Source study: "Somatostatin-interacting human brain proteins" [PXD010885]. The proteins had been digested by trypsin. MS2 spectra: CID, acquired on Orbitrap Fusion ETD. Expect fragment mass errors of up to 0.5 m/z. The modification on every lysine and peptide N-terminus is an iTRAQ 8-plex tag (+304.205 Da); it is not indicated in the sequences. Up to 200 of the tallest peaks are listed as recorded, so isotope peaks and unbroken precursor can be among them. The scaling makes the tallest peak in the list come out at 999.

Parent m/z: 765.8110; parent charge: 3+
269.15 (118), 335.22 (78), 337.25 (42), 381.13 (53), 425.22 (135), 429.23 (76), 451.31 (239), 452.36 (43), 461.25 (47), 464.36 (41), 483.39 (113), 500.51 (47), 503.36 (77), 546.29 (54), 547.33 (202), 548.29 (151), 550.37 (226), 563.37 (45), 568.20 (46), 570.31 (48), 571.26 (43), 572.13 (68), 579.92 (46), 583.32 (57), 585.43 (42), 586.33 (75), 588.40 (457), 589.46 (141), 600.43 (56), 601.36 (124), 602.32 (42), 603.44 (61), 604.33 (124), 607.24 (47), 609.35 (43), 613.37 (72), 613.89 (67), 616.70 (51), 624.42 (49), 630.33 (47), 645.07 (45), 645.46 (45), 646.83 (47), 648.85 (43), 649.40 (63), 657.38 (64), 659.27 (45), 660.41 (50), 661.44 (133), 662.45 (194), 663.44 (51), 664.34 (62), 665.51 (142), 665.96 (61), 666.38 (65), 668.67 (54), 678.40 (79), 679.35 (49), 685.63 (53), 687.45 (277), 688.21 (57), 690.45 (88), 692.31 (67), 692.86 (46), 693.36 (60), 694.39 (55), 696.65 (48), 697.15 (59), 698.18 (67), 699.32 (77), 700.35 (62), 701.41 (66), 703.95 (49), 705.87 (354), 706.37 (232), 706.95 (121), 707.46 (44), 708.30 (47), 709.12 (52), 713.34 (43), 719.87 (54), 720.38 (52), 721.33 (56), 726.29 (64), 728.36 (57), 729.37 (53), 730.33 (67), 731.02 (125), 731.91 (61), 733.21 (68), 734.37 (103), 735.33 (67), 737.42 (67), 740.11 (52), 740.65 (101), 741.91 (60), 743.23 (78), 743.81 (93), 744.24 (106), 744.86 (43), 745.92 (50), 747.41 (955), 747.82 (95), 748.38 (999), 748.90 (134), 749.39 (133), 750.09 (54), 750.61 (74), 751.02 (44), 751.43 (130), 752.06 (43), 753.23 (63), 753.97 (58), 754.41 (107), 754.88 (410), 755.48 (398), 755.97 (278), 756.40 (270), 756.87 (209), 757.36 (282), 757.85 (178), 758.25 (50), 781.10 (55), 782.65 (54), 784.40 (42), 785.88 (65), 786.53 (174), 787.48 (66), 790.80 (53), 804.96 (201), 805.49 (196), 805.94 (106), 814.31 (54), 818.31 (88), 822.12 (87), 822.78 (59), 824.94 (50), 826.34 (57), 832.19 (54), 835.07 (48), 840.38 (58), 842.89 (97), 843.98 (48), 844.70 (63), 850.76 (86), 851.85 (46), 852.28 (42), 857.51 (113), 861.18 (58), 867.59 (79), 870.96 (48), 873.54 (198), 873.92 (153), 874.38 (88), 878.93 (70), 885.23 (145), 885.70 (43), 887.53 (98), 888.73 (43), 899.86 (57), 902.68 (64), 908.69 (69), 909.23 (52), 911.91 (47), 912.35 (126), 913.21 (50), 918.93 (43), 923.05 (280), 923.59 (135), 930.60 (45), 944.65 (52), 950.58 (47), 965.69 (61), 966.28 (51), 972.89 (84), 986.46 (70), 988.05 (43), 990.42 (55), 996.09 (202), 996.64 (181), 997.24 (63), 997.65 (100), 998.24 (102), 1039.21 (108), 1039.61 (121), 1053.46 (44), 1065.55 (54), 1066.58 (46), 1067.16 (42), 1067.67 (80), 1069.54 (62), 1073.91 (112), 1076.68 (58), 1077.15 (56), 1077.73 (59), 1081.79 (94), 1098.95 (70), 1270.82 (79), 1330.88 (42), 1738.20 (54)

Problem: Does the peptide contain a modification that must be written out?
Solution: No.

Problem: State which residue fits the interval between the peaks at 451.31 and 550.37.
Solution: For a gap of 99.06, the match is valine (V), with residue mass 99.07.

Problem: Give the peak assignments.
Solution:
- 451.31: y1
- 452.36: y1 isotope
- 483.39: b3^2+
- 550.37: y2
- 687.45: y3
- 705.87: b7^2+
- 737.42: b1
- 755.48: b8^2+
- 786.53: y4
- 787.48: y4 isotope
- 804.96: b9^2+
- 850.76: b2
- 851.85: b2 isotope
- 873.54: b10^2+
- 885.70: y5
- 923.05: b11^2+
- 965.69: b3
- 1330.88: y9

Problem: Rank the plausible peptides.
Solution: KLDLFANVVHVK (confidence 99%)